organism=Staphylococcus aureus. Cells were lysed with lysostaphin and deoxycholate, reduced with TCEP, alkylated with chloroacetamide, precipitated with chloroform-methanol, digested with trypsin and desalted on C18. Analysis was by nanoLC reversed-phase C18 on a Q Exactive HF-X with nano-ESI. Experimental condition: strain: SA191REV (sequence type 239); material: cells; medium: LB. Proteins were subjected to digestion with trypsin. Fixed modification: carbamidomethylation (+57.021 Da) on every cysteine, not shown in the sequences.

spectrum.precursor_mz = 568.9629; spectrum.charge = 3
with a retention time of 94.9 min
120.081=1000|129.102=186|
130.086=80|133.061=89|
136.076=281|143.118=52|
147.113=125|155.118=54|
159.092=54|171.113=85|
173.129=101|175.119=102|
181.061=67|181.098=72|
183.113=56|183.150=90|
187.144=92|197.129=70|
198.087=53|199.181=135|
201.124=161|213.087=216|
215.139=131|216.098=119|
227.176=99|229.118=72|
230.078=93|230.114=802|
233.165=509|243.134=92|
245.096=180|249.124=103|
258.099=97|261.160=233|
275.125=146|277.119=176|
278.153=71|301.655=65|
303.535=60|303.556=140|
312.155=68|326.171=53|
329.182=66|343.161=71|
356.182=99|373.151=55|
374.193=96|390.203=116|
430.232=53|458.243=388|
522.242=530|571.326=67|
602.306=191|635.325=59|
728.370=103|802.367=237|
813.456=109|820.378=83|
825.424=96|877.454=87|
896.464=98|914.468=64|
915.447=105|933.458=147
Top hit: HHVLDMSLLSQLTPN
P(correct): 99%
Also possible: none close
Theoretical neutral mass: 1703.8665 Da | Mass error: +0.2 ppm | Share of listed intensity explained: 25% | Bond coverage: 7 of 14 | Source protein: 7-cyano-7-deazaguanine synthase (queC, Q99VR1) | Neutral mass: 1703.867 Da
Matched peaks:
230.114: y2
802.367: b7-H2O
213.087: y2-NH3
602.306: b5
933.458: b8
275.125: b2
915.447: b8-H2O
356.182: b3-H2O
374.193: b3
133.061: y1
820.378: b7
329.182: LSQ internal
301.655: b5^2
430.232: SQLT internal